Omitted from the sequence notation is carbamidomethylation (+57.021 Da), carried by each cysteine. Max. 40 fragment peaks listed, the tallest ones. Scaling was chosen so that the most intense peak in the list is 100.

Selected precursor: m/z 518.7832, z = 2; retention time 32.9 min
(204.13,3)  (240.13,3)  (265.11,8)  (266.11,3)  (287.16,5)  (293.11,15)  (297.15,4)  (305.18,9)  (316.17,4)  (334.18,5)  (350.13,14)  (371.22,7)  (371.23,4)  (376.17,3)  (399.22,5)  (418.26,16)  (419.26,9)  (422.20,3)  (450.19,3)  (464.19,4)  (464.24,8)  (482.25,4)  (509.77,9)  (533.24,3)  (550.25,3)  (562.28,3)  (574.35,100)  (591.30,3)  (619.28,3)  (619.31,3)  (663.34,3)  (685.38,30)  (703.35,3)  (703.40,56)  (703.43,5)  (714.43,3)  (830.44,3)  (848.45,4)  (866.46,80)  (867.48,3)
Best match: GLYEGVLTGK - 99%
Calculated monoisotopic mass: 1035.5601 Da
Mass error: -7.9 ppm
Cleavages seen: 6 of 9
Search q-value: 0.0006
Measured neutral mass: 1035.552 Da
Order not shown by the fragments: G1-L2, G5-V6, G9-K10
Interpreted peaks:
- y2, 204.13
- y3, 305.18
- y4, 418.26
- y6, 574.35
- y7, 703.40
- y8, 866.46
- b3, 334.18
- b6, 619.31
- y7-H2O, 685.38
- y8-H2O, 848.45
- b3-H2O, 316.17
- prec-H2O++, 509.77
- int YE, 293.11
- int EGVL, 399.22

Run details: Proteolysis was carried out with trypsin.